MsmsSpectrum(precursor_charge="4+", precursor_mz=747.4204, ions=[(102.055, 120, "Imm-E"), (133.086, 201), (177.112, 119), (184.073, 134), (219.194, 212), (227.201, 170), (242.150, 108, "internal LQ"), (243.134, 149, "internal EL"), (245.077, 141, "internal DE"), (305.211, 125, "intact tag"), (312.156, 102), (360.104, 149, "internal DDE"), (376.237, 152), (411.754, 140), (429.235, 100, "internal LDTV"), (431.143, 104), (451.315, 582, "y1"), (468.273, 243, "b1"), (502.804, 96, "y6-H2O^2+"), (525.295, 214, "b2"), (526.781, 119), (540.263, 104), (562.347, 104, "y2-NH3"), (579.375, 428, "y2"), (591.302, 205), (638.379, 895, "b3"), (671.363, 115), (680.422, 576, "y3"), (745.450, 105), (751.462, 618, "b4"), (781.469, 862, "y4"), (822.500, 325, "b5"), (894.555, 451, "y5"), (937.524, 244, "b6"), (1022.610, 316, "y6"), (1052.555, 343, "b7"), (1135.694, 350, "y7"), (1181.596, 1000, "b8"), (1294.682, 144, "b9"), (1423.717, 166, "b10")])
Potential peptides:
1) [+304.2054]-YGLLADDELELDTVLQLTTQK[+304.2054], probability 0.99
Monoisotopic mass: 2985.6372 Da | Intensity explained: 82% | Backbone bonds with an ion: 17 of 20 | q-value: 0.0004 | From protein: Small ribosomal subunit protein uS4 N-terminal domain-containing protein (PTTT1_LOCUS29513, A0A8J9X856) | Organism: Phaeodactylum tricornutum | Measured neutral mass: 2985.652 Da | Order not shown by the fragments: L11-V14

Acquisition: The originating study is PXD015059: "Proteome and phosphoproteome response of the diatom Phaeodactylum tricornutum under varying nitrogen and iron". This sample is of Phaeodactylum tricornutum origin. Sample details: material: cells. The digestion used trypsin. Tandem mass spectra were obtained on LTQ Orbitrap Velos.